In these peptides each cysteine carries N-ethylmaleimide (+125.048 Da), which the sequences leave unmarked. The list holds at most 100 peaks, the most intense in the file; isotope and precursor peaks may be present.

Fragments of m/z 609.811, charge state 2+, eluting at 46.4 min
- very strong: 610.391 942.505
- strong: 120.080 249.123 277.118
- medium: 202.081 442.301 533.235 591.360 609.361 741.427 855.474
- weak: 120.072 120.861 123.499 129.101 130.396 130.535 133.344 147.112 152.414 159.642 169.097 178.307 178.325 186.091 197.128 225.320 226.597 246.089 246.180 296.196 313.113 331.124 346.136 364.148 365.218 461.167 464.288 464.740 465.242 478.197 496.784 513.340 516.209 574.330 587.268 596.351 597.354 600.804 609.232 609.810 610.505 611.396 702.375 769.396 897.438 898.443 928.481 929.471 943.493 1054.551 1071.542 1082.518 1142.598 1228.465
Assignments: 147.112 y1 +K, 246.180 y2 +V, 442.301 y4 +PV, 513.340 y5 +A, 741.427 y7 +MP, 855.474 y8 +N, 942.505 y9 +S, 1071.542 y10 +E, 277.118 b2 +FE, 364.148 b3 +S, 478.197 b4 +N, 129.101 y1-H2O, 346.136 b3-H2O, 461.167 b4-NH3, 249.123 a2, 600.804 parent-H2O^2+, 609.810 parent^2+, 169.097 internal PA, 197.128 internal PV, 202.081 internal SN, 246.089 internal NM, 296.196 internal PVV, 313.113 internal ESN-H2O, 331.124 internal ESN, 365.218 internal PAPV, 464.288 internal PAPVV, 120.080 Imm-F
Peptide: FESNMPAPVVK
Confidence in the match: 0.99
Molecular formula: C55H87N13O16S
Explained intensity: 51%
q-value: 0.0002
Observed mass: 1217.607 Da
Residues whose order the peaks leave open: M5-P6, P8-V9

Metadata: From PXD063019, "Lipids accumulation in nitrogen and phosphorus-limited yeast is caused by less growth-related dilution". The study's record names Yarrowia lipolytica and Rhodotorula toruloides. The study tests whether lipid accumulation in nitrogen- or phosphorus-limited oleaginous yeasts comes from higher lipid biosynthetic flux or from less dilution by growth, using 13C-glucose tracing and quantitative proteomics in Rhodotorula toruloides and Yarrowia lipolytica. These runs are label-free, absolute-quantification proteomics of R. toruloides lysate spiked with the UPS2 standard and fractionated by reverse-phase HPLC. Experimental condition: strain: IFO0880; material: cells; method: label-free data-dependent acquisition, Orbitrap Fusion Lumos. enzyme=trypsin. Fragmented by HCD.